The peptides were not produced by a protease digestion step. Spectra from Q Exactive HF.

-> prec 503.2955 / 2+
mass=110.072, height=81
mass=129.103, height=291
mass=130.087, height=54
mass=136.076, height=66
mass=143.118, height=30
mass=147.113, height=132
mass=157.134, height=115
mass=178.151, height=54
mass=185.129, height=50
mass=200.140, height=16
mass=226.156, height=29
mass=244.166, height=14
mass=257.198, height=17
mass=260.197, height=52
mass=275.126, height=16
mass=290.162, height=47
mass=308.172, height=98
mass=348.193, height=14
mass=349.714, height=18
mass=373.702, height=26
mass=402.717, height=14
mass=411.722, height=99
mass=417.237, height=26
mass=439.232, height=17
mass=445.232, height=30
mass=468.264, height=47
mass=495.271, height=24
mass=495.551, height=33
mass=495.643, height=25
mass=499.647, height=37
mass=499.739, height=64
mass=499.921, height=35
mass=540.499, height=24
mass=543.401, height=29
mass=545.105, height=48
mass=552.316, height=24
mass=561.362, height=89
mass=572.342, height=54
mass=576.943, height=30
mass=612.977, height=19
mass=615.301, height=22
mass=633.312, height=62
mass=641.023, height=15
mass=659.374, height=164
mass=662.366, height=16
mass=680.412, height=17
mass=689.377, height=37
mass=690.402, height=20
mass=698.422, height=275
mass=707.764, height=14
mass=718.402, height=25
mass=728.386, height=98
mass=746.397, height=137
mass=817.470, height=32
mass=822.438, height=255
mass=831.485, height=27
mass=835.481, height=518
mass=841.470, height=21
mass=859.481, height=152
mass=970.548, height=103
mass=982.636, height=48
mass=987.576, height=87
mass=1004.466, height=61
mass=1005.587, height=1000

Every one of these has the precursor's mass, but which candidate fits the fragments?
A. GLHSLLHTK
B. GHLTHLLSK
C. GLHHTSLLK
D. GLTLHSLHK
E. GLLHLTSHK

GLHHTSLLK, labeled C.

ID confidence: confident, 99%
Annotation: 147.11 = y_1, 260.20 = y_2, 561.36 = y_5, 698.42 = y_6, 349.71 = y_6(2+), 835.48 = y_7, 308.17 = b_3, 445.23 = b_4, 633.31 = b_6, 746.40 = b_7, 373.70 = b_7(2+), 859.48 = b_8, 129.10 = y_1-18, 130.09 = y_1-17, 680.41 = y_6-18, 817.47 = y_7-18, 290.16 = b_3-18, 615.30 = b_6-18, 728.39 = b_7-18, 841.47 = b_8-18, 143.12 = a_2, 417.24 = a_4, 718.40 = a_7, 831.49 = a_8, 1005.59 = precursor, 439.23 = HTSL internal, 110.07 = immonium H